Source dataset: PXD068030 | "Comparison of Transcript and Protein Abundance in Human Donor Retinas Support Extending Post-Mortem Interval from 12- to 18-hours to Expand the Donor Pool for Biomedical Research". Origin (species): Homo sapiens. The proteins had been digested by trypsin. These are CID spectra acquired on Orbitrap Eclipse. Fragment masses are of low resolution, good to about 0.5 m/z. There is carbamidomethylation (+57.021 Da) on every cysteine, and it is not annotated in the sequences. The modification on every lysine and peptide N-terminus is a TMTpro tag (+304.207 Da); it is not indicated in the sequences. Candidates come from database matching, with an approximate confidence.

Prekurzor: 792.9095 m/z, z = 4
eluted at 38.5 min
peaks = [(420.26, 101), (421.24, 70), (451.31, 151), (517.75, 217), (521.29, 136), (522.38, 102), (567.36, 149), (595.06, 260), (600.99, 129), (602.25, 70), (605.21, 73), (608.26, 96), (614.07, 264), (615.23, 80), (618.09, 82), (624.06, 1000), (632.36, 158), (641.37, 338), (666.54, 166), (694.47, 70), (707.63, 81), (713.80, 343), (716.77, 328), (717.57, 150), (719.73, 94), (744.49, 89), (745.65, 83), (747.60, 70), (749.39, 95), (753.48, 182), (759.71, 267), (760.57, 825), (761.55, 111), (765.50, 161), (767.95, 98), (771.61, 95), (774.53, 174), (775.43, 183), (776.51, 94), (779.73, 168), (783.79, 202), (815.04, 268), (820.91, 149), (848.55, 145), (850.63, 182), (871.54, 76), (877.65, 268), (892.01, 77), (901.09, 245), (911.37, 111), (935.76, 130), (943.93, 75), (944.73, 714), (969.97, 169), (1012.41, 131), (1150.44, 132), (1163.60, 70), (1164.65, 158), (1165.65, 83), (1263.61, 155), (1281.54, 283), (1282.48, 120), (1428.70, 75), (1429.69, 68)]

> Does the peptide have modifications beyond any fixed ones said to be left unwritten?
No modification to report.

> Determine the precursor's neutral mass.
From (m/z − 1.00728) × 4 we get 3167.609 Da.

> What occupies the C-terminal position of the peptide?
R, that is, arginine.

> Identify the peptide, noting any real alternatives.
PAEKPAETPVATSPTATDSTSGDSSR
Confidence in the match: 0.99

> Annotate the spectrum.
ion	m/z
b4^2	517.75
y5	521.29
b3	602.25
y6	608.26
y13^2	641.37
b7^2	666.54
b8^2	716.77
b9^2	765.50
b10^2	815.04
b11^2 or y23-H2O^3	850.63
b12^2	901.09
y9	911.37
b13-H2O^2	935.76
b13^2	944.73
y10	1012.41
y13	1281.54
y13+i	1282.48

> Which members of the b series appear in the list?
b3, b4, b7, b8, b9, b10, b12 and b13.

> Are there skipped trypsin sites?
No.